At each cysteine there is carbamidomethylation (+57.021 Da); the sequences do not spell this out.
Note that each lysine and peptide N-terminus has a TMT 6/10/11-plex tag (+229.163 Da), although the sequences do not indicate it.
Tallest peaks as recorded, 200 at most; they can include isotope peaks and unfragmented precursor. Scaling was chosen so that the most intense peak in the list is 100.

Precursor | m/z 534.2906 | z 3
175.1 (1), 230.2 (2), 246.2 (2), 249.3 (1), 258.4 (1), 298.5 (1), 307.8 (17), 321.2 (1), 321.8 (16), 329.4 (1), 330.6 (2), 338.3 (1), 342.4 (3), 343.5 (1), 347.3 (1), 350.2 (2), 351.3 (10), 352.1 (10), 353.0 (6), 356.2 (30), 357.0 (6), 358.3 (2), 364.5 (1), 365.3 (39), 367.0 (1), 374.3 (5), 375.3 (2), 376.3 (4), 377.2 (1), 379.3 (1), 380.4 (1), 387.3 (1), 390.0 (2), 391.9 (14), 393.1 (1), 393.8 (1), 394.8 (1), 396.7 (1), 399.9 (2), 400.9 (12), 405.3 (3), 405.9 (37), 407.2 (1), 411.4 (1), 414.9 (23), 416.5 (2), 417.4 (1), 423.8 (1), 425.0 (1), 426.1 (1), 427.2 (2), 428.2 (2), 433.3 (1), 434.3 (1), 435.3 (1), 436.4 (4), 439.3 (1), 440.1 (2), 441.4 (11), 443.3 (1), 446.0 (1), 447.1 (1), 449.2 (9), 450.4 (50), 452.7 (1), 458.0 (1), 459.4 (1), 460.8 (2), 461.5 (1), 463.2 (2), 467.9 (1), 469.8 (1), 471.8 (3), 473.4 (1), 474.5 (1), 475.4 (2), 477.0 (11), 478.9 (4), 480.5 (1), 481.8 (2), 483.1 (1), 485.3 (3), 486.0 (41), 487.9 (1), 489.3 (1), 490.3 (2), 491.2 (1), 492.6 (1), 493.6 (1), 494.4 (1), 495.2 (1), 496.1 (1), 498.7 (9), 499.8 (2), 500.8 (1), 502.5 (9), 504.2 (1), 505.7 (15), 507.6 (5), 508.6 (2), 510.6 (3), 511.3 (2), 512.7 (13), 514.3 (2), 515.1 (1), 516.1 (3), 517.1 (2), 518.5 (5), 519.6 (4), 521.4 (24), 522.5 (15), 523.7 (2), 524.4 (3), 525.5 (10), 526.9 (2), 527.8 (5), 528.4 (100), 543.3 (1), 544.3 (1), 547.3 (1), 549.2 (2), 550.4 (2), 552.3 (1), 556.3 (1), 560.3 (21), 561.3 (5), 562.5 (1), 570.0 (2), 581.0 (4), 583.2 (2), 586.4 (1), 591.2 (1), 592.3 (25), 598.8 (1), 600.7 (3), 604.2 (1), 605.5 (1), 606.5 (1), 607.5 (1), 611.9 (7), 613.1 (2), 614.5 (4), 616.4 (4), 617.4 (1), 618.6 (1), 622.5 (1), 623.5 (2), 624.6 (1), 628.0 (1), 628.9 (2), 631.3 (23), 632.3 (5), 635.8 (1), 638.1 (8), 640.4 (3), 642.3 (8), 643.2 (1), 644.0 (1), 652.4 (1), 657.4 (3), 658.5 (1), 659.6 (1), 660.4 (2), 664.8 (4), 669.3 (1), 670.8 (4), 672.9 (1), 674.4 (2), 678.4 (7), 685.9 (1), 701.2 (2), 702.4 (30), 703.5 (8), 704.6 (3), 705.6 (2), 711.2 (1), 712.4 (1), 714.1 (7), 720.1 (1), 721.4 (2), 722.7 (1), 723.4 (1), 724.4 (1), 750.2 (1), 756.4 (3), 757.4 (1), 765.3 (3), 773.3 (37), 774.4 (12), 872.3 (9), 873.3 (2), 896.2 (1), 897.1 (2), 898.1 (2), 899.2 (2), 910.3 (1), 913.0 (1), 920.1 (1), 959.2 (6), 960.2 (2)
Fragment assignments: 528.4 (parent-H2O^3) | 450.4 (b(6)^2) | 486.0 (b(7)^2) | 365.3 (b(4)^2) | 773.3 (y(7)) | 702.4 (y(6)) | 356.2 (y(3)-H2O or b(4)-H2O^2) | 521.4 (b(8)^2) | 414.9 (b(5)^2) | 631.3 (y(5)) | 560.3 (y(4)) | 321.8 (b(3)^2) | 774.4 (y(7) isotope) | 441.4 (b(6)-H2O^2) | 703.5 (y(6) isotope) | 642.3 (b(3)) | 678.4 (b(10)^2) | 374.3 (y(3)) | 561.3 (y(4) isotope) | 632.3 (y(5) isotope) | 375.3 (y(3) isotope) | 643.2 (b(3) isotope)
Interpretation: QFHSVAAAWQAR (almost certain, 99%)
Modified residues: only the fixed ones | Chemical formula: C70[13C]4H110N21[15N]O18 | Mass error: +1.7 ppm | Matched intensity: 49% | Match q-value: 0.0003 | Protein match: Neurobeachin-like protein 2 (NBEAL2, Q6ZNJ1)

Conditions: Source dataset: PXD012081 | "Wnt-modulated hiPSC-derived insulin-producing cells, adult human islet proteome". Sample from Homo sapiens. Sample conditions: run type: fraction series; material: hiPSC-derived pancreatic endocrine cells and adult pancreatic islets (mixed in TMT pool); extract: basic pH reversed-phase peptide fraction. Digestion enzyme: trypsin. Note that the data were acquired on Orbitrap Fusion with CID fragmentation. Fragment tolerance: 0.5 m/z.